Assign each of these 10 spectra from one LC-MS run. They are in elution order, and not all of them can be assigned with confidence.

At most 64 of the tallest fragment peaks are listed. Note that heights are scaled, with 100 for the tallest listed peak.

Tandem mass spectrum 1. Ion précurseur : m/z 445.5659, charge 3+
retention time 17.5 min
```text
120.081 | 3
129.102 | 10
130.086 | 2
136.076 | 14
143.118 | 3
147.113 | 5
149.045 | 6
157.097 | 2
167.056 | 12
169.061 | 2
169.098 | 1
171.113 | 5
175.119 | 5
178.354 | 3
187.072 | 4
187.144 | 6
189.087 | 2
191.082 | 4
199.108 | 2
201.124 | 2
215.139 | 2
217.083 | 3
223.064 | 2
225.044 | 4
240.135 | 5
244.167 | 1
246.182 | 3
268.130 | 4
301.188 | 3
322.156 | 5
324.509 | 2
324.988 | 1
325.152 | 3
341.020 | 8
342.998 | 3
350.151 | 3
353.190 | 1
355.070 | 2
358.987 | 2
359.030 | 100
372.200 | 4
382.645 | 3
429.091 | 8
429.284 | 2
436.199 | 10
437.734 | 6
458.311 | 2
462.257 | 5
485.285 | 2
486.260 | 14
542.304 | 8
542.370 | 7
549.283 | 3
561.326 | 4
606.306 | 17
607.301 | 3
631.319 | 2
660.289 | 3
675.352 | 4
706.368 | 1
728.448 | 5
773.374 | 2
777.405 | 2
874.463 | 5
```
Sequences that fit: {"YPTPPAVC(+57.02)SGKR picked at isotope +2": "90%"}
Calculated mass: 1331.6656 Da
Residues whose order the peaks leave open: Y1-T3, C8-K11
Labelled peaks: 136.076 [immonium Y] | 175.119 [y1] | 324.509 [y9^3] | 437.734 [y8^2] | 486.260 [y9^2] | 607.301 [y5] | 706.368 [y6] | 777.405 [y7] | 874.463 [y8]

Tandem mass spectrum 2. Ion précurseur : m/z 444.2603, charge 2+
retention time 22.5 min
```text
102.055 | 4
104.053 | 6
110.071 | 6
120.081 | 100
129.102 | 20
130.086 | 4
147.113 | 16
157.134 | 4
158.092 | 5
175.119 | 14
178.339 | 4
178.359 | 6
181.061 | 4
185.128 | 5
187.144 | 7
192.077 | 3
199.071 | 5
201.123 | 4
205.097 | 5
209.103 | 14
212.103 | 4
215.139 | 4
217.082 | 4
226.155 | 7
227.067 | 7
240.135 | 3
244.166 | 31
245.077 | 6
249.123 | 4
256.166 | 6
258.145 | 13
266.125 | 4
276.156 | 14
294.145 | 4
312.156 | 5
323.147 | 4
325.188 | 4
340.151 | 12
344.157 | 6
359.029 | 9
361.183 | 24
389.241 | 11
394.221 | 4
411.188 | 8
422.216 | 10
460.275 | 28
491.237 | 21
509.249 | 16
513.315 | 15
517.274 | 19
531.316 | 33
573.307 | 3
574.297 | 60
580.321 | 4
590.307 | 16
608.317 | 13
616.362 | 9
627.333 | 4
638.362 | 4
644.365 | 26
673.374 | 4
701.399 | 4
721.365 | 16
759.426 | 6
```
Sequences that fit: {"(+43.01)-RVTIMPK": "25%"}
Labelled peaks: 104.053 [immonium M] | 129.102 [y1-18] | 130.086 [y1-17] | 147.113 [y1] | 226.155 [y2-18] | 244.166 [y2] | 513.315 [b4] | 616.362 [a5] | 627.333 [b5-17] | 644.365 [b5]

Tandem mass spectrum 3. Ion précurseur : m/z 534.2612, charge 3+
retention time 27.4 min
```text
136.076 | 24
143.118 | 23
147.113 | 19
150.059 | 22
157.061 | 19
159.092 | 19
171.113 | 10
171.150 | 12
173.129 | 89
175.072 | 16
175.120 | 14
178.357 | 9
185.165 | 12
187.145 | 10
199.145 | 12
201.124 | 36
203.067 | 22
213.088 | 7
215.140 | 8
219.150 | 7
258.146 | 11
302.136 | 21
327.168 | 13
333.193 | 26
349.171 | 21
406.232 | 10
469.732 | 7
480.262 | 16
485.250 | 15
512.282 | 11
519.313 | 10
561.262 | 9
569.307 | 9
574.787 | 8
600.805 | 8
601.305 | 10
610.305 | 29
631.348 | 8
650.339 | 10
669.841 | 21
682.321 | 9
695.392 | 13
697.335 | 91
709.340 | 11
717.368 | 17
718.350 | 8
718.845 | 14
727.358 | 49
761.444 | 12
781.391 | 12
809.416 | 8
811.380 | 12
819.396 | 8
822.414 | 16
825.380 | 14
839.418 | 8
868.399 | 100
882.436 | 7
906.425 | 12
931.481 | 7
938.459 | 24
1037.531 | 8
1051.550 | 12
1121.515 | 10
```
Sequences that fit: {"FN(+0.98)GGGHVNHSIFWK": "70%"}
Labelled peaks: 147.113 [y1] | 159.092 [immonium W] | 333.193 [y2] | 480.262 [y3] | 561.262 [b11^2] | 669.841 [y12^2] | 718.350 [y13-18^2] | 718.845 [y13-17^2] | 727.358 [y13^2] | 931.481 [y7] | 1121.515 [b11]

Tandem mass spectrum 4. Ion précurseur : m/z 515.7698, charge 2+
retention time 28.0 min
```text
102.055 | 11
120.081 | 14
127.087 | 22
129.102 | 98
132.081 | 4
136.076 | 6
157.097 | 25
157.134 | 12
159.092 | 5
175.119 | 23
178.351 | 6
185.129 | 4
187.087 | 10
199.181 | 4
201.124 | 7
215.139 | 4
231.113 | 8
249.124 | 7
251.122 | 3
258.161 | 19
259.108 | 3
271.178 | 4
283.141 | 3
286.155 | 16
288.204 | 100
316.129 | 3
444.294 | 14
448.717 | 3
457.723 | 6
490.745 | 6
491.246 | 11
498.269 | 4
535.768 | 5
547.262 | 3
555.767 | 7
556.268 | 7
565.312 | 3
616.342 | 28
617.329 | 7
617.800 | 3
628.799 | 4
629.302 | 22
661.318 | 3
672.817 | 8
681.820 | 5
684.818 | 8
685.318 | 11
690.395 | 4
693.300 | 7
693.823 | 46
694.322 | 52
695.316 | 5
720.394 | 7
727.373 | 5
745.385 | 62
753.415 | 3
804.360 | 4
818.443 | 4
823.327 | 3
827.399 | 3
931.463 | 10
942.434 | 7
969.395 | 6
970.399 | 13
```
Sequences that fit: {"VWEGDGVIR": "99%"}
Calculated mass: 1029.5243 Da
Residues whose order the peaks leave open: G4-D5, G6-V7
Labelled peaks: 102.055 [immonium E] | 159.092 [immonium W] | 175.119 [y1] | 258.161 [a2] | 271.178 [y2-17] | 286.155 [b2] | 288.204 [y2] | 444.294 [y4] | 457.723 [y8-17^2] | 616.342 [y6] | 727.373 [y7-18] | 745.385 [y7] | 931.463 [y8]

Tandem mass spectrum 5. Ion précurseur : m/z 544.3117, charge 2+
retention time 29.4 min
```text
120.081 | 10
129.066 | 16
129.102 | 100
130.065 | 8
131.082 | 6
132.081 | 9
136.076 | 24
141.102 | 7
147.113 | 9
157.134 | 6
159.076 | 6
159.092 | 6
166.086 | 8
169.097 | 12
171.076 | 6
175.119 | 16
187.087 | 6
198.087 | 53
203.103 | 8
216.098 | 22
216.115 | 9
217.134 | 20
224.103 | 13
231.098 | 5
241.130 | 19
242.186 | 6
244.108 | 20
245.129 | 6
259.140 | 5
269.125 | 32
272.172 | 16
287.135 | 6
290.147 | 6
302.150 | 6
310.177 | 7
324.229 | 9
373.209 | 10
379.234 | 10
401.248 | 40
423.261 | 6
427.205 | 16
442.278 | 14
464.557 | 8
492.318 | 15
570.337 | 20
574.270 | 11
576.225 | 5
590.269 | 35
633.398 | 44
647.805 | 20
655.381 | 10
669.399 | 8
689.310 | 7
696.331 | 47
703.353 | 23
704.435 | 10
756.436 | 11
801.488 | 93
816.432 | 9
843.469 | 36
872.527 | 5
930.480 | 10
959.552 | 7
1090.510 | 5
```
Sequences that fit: {"GASAPAPLLYK": "99%"}
Calculated mass: 1086.6073 Da
Residues whose order the peaks leave open: G1-A2, P7-L8
Labelled peaks: 129.066 [b2] | 129.102 [y1-18] | 136.076 [immonium Y] | 147.113 [y1] | 198.087 [b3-18] | 216.098 [b3] | 259.140 [a4] | 269.125 [b4-18] | 287.135 [b4] | 310.177 [y2] | 324.229 [PLL internal] | 379.234 [PAPL internal] | 401.248 [y7^2] | 423.261 [y3] | 492.318 [PAPLL internal] | 633.398 [y5] | 655.381 [PAPLLY internal] | 704.435 [y6] | 801.488 [y7] | 872.527 [y8] | 959.552 [y9]

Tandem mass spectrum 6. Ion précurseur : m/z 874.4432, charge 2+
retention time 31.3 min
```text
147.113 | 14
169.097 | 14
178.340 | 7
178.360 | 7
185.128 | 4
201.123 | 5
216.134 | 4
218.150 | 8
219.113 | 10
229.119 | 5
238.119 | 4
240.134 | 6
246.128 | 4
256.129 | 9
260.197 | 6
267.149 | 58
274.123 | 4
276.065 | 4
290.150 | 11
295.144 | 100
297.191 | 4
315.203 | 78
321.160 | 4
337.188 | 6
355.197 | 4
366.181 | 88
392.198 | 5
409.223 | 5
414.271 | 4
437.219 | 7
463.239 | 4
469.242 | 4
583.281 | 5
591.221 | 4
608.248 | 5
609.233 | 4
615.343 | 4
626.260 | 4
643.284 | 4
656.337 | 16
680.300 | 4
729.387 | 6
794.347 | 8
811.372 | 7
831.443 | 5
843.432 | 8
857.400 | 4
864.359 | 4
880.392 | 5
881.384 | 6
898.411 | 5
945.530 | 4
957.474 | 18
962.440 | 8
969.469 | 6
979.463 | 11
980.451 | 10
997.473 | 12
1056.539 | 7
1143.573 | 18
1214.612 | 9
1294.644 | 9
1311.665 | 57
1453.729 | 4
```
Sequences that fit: {"FFAAPASVNNNNSVPAK": "99%"}
Calculated mass: 1746.8689 Da
Residues whose order the peaks leave open: N12-S13
Labelled peaks: 147.113 [y1] | 169.097 [AP internal] | 201.123 [y2-17] | 218.150 [y2] | 219.113 [FA internal] | 238.119 [PAS-18 internal] | 240.134 [AAP internal] | 256.129 [PAS internal] | 267.149 [a2] | 290.150 [FAA internal] | 295.144 [b2] | 297.191 [y3-18] | 315.203 [y3] | 355.197 [PASV internal] | 366.181 [b3] | 409.223 [a4] | 414.271 [y4] | 437.219 [b4] | 469.242 [PASVN internal] | 583.281 [PASVNN internal] | 615.343 [y6] | 656.337 [y13^2] | 729.387 [y7] | 843.432 [y8] | 957.474 [y9] | 1056.539 [y10] | 1143.573 [y11] | 1214.612 [y12] | 1294.644 [y13-17] | 1311.665 [y13] | 1453.729 [y15]

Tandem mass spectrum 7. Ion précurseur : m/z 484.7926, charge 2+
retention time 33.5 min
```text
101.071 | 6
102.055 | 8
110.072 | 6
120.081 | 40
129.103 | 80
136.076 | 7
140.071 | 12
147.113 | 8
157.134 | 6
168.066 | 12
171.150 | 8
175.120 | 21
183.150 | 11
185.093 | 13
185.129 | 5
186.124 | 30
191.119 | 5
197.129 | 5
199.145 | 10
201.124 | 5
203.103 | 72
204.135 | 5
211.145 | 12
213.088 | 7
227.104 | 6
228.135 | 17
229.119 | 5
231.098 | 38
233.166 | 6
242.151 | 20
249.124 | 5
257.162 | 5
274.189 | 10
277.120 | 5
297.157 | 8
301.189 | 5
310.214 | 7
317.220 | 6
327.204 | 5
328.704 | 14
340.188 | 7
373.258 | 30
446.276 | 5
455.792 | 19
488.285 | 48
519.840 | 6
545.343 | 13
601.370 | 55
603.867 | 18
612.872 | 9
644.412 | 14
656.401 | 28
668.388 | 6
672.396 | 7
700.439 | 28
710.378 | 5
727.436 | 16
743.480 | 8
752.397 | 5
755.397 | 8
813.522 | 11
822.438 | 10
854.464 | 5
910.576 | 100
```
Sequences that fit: {"GAIAPEILGK": "80%"}
Labelled peaks: 101.071 [a2] | 102.055 [immonium E] | 129.103 [y1-18] | 147.113 [y1] | 186.124 [y2-18] | 204.135 [y2] | 242.151 [b3] | 317.220 [y3] | 328.704 [y6^2] | 656.401 [y6] | 727.436 [y7]

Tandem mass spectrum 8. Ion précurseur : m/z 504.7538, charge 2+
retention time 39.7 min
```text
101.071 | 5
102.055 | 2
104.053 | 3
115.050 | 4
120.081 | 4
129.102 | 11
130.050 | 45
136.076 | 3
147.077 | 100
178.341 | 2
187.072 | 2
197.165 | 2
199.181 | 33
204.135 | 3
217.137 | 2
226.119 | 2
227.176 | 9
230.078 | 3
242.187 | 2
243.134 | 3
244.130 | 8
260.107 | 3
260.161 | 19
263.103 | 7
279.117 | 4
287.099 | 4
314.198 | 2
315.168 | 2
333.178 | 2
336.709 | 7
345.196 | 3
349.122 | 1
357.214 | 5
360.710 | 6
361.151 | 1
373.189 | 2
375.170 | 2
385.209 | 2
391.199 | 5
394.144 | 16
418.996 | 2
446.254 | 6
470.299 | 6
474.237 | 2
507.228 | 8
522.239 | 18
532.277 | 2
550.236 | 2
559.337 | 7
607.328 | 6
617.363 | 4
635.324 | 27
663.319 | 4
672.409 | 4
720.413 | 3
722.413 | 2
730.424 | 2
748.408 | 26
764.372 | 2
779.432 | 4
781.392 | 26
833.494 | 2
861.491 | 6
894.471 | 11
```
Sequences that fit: {"(+43.01)-ADGYILEGK": "40%"}
Labelled peaks: 102.055 [immonium E] | 115.050 [b1] | 129.102 [y1-18] | 136.076 [immonium Y] | 204.135 [y2] | 230.078 [b2] | 287.099 [b3] | 315.168 [y3-18] | 333.178 [y3] | 722.413 [y6] | 779.432 [y7]

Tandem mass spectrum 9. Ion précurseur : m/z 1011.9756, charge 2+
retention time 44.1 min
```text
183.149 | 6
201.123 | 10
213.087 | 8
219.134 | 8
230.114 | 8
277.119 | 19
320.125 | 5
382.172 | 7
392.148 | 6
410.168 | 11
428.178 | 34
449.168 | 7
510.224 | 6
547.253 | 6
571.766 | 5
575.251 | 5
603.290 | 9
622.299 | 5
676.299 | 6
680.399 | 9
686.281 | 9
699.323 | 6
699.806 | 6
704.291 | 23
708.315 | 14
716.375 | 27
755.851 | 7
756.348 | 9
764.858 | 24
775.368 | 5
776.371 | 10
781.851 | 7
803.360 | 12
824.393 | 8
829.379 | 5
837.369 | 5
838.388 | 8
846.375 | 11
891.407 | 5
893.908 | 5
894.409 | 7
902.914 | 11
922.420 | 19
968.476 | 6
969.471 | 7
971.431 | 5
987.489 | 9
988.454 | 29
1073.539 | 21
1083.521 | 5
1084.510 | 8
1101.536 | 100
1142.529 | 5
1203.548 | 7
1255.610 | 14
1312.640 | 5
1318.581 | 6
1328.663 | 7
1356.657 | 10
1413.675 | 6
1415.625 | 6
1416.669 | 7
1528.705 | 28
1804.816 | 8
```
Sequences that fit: {"LPDSFRPSSNPGTGDFEVT": "99%"}
Calculated mass: 2021.9330 Da
Residues whose order the peaks leave open: L1-R6, P7-S9, P11-G12, V18-T19
Labelled peaks: 183.149 [a2] | 201.123 [y2-18] | 213.087 [PD internal] | 219.134 [y2] | 277.119 [FE internal] | 320.125 [GDF internal] | 392.148 [DFE internal] | 428.178 [PGTGD internal] | 449.168 [GDFE internal] | 575.251 [PGTGDF internal] | 603.290 [PDSFR internal] | 716.375 [b6] | 755.851 [b15-18^2] | 756.348 [b15-17^2] | 764.858 [b15^2] | 829.379 [b16-18^2] | 838.388 [b16^2] | 893.908 [b17-18^2] | 894.409 [b17-18^2 13C] | 902.914 [b17^2] | 922.420 [y9] | 969.471 [b9-18] | 987.489 [b9] | 1073.539 [a10] | 1083.521 [b10-18] | 1084.510 [b10-17] | 1101.536 [b10] | 1255.610 [b12] | 1328.663 [a13] | 1356.657 [b13] | 1413.675 [b14] | 1528.705 [b15] | 1804.816 [b17]

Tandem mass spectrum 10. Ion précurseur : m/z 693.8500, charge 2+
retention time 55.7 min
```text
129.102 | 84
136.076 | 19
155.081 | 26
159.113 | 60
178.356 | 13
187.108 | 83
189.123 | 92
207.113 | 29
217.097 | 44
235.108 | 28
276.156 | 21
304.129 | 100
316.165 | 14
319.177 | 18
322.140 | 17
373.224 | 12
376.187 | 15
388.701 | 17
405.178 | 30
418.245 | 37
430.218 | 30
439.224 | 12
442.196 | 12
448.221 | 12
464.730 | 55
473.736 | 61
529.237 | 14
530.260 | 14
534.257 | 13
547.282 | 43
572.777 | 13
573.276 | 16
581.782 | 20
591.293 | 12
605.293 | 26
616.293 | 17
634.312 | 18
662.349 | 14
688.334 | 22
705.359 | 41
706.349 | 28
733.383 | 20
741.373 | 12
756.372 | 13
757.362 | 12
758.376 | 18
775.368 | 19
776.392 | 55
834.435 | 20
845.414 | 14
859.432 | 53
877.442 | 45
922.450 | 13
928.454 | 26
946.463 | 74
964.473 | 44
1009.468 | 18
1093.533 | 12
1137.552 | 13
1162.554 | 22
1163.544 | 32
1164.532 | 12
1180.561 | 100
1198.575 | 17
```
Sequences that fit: {"(+43.01)-KFVESAATSFSVA": "80%"}
Labelled peaks: 159.113 [SV-28 internal] | 187.108 [SV internal] | 189.123 [y2] | 207.113 [SF-28 internal] | 217.097 [SF-18 internal] | 235.108 [SF internal] | 276.156 [y3] | 304.129 [SFS-18 internal] | 319.177 [b2] | 322.140 [SFS internal] | 376.187 [FVE internal] | 388.701 [b7^2] | 418.245 [b3] | 430.218 [b8-18^2] | 439.224 [b8^2] | 473.736 [b9-18^2] | 530.260 [b4-17] | 547.282 [b4] | 688.334 [b6-17] | 705.359 [b6] | 758.376 [b7-18] | 776.392 [b7] | 859.432 [b8-18] | 877.442 [b8] | 946.463 [b9-18] | 964.473 [b9] | 1093.533 [b10-18] | 1180.561 [b11-18] | 1198.575 [b11]

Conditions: Source species: Arabidopsis thaliana. Label-free proteomics of Arabidopsis seedlings overexpressing AtYchF1 or AtRPS7 in their respective knockdown mutant backgrounds. Lines expressing interaction-deficient mutant forms are included to assess the functional significance of the YchF1–RPS7 interaction, with Columbia wild type as a control. Total protein from 11-day-old whole seedlings, chloroform-methanol precipitation, urea lysis, DTT/iodoacetamide, overnight tryptic digestion, C18 desalting; label-free LC-MS/MS on an Orbitrap Fusion Lumos. The sample: material: whole seedlings; time: 11 days old. Cleaved with trypsin. Mass spectrometer Orbitrap Fusion Lumos, fragmentation HCD.